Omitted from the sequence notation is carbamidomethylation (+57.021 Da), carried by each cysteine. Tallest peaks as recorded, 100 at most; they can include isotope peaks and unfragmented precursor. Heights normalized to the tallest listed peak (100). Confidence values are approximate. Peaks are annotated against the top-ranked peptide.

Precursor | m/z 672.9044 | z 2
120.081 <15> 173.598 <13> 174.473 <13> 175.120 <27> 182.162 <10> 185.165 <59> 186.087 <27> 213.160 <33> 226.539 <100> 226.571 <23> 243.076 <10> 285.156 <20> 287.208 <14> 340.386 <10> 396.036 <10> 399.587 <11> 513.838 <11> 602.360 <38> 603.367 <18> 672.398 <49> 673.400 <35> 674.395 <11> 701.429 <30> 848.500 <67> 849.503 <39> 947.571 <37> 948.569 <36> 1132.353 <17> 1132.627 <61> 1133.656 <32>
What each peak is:
ion	m/z
y1	175.120
y6	602.360
y7	701.429
y8	848.500
y9	947.571
b2	213.160
a2	185.165
int(GQ)	186.087
int(VGQ)	285.156
imm(F)	120.081
y6 M+1	603.367
y8 M+1	849.503
y9 M+1	948.569
Best match: LVGQVFVGGSILR
Posterior probability: 0.90
Not ruled out: LVGQVFLGGSIVR 0.10
The evidence is split between these peptides.
Mods: none; Formula: C62H105N17O16; Calculated monoisotopic mass: 1343.7925 Da; Precursor error: +1.3 ppm; Share of listed intensity explained: 51%; Neutral mass: 1343.794 Da

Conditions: Experimental condition: material: tomb wall material. Enzyme used for proteolysis: trypsin. The measurements used Orbitrap Exploris 480 as the mass spectrometer and HCD for fragmentation.